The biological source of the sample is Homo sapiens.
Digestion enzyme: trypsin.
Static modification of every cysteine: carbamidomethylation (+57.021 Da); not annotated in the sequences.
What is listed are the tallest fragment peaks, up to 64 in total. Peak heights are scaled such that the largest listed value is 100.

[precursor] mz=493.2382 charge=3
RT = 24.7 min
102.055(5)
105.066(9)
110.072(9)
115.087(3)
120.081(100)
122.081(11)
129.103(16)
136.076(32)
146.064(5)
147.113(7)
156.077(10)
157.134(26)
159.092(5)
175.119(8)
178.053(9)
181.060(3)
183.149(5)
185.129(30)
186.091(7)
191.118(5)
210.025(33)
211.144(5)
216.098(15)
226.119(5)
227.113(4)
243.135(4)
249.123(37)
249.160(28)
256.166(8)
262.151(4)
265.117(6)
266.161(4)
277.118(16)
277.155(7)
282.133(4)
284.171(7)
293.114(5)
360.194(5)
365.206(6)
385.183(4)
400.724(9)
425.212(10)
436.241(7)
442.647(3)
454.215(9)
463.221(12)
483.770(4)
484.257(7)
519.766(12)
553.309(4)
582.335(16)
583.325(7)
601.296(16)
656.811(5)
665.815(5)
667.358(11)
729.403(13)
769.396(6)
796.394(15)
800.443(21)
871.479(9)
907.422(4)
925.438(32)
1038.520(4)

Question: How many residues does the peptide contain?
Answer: 11 amino acid residues.

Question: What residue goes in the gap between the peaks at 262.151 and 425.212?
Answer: Peak-to-peak difference 163.061; matches tyrosine (Y), residue mass 163.063.

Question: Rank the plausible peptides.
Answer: FEYIEENKYSR - firm, 99%

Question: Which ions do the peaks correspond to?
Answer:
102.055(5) [imm. E]
105.066(9) [?]
110.072(9) [?]
115.087(3) [?]
120.081(100) [imm. F]
122.081(11) [?]
129.103(16) [?]
136.076(32) [imm. Y]
146.064(5) [?]
147.113(7) [?]
156.077(10) [?]
157.134(26) [?]
159.092(5) [?]
175.119(8) [y1]
178.053(9) [?]
181.060(3) [?]
183.149(5) [?]
185.129(30) [?]
186.091(7) [?]
191.118(5) [?]
210.025(33) [?]
211.144(5) [?]
216.098(15) [?]
226.119(5) [?]
227.113(4) [?]
243.135(4) [internal IE]
249.123(37) [a2]
249.160(28) [?]
256.166(8) [?]
262.151(4) [y2]
265.117(6) [internal EY-CO]
266.161(4) [?]
277.118(16) [b2]
277.155(7) [y4++]
282.133(4) [?]
284.171(7) [?]
293.114(5) [internal EY]
360.194(5) [?]
365.206(6) [?]
385.183(4) [?]
400.724(9) [?]
425.212(10) [y3]
436.241(7) [?]
442.647(3) [?]
454.215(9) [y7-H2O++]
463.221(12) [y7++]
483.770(4) [?]
484.257(7) [?]
519.766(12) [y8++]
553.309(4) [y4]
582.335(16) [?]
583.325(7) [?]
601.296(16) [y9++]
656.811(5) [y10-H2O++]
665.815(5) [y10++]
667.358(11) [y5]
729.403(13) [?]
769.396(6) [?]
796.394(15) [y6]
800.443(21) [?]
871.479(9) [?]
907.422(4) [y7-H2O]
925.438(32) [y7]
1038.520(4) [y8]

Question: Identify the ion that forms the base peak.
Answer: The ion observed at m/z 120.081 is imm. F. It represents the immonium ion of phenylalanine.

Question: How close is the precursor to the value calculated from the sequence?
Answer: The mass error is +2.9 ppm, as the calculated m/z is 493.2368.